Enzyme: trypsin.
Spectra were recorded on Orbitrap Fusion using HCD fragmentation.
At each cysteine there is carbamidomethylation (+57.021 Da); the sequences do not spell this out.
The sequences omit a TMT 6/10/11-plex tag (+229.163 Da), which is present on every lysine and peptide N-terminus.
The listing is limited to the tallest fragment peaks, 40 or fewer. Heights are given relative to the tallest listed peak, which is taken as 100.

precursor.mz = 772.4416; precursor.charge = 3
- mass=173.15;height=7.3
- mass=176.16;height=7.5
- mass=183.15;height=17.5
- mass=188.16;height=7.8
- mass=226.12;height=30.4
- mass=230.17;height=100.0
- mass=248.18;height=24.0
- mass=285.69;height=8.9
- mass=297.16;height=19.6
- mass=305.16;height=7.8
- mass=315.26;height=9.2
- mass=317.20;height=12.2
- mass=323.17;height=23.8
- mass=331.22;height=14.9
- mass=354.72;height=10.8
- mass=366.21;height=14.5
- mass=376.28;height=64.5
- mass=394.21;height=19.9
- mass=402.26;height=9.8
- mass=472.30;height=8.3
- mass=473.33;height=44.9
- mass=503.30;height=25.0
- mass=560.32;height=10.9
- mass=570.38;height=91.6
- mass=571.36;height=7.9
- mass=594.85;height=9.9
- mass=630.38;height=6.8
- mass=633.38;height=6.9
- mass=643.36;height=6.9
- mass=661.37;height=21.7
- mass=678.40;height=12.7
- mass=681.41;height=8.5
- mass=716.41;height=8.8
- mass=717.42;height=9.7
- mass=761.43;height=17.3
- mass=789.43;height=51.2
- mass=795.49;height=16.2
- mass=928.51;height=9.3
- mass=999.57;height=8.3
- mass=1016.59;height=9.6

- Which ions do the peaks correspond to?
  376.28 y1 +K; 473.33 y2 +P; 570.38 y3 +P; 285.69 y3^2+; 795.49 y5 +PQ; 594.85 y9^2+; 331.22 b1 +T; 402.26 b2 +A; 503.30 b3 +T; 560.32 b4 +G; 661.37 b5 +T; 789.43 b6 +Q; 999.57 b8 +PL; 681.41 y4-NH3; 643.36 b5-H2O; 633.38 a5; 761.43 a6; 226.12 QP internal; 297.16 PQA internal; 323.17 QPP internal; 394.21 PPQA internal; 230.17 tag ion

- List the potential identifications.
  TATGTQPLQPPQAPQPPK (prob. 0.99)